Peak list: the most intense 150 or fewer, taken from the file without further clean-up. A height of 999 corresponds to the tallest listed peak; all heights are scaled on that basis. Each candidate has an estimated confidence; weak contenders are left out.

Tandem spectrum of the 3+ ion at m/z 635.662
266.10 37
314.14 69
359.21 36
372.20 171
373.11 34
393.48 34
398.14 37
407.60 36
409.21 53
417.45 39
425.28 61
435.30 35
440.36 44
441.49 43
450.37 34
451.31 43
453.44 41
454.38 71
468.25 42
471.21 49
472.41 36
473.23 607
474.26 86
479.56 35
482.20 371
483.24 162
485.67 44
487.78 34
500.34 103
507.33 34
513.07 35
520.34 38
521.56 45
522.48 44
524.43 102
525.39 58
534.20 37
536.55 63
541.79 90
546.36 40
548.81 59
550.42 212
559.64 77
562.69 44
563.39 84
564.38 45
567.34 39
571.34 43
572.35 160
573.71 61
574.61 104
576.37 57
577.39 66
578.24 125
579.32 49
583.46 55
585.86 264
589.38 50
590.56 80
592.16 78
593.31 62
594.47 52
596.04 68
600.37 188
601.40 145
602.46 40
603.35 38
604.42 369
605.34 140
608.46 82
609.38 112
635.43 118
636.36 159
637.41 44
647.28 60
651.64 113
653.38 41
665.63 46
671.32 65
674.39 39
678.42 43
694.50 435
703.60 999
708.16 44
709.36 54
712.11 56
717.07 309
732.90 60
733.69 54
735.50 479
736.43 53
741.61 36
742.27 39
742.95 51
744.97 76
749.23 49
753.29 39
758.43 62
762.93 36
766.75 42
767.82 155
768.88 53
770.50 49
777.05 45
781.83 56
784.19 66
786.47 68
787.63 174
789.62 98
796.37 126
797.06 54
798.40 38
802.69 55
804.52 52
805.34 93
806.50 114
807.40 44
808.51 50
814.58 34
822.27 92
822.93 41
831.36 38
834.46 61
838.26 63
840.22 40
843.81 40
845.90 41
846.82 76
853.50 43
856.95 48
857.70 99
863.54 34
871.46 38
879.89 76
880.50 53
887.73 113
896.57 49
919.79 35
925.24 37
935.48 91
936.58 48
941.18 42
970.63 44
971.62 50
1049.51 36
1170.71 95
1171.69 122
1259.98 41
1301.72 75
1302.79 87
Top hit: EALWFPLLEAMMTPQK, firm, 99%
Mods: none
Formula: C89H137N19O23S2
Calculated mass: 1903.9576 Da
Bonds covered: 9 of 15
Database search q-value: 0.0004
Protein match: Vacuolar protein sorting-associated protein 8 homolog (Vps8, Q0P5W1)
Position in protein: 1138-1153
Species: Mus musculus
Measured neutral mass: 1903.964 Da
Residues whose order the peaks leave open: E1-L3, F5-L7, P14-K16
Assignments: y3 (372.20); y3 13C (373.11); y4 (473.23); y4 13C (474.26); b4-H2O (482.20); b4-H2O 13C (483.24); b4 (500.34); b9(2+) (550.42); y10-H2O(2+) (572.35); b10(2+) (585.86); y5 (604.42); y5 13C (605.34); b11(2+) (651.64); y12-H2O(2+) (694.50); y12(2+) (703.60); b12(2+) (717.07); y6 (735.50); y6 13C (736.43); b13(2+) (767.82); y13-H2O(2+) (787.63); y13(2+) (796.37); y7 (806.50); y7 13C (807.40); b7 (857.70); y8 (935.48); y8 13C (936.58); b8 (970.63); b10 (1170.71); b11 (1301.72)

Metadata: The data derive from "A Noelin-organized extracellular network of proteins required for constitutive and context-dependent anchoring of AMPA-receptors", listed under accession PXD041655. Organisms in this study: Mus musculus and Rattus norvegicus. Sample details: method: Orbitrap Elite, nanoLC-MS/MS, CID top-10, positive; genotype: Noelin-1 knockout; treatment: affinity purification with anti-Noelin-1 antibody (commercial). Protease used: trypsin. Fragmentation | CID. Fragment masses are of low resolution, good to about 0.5 m/z.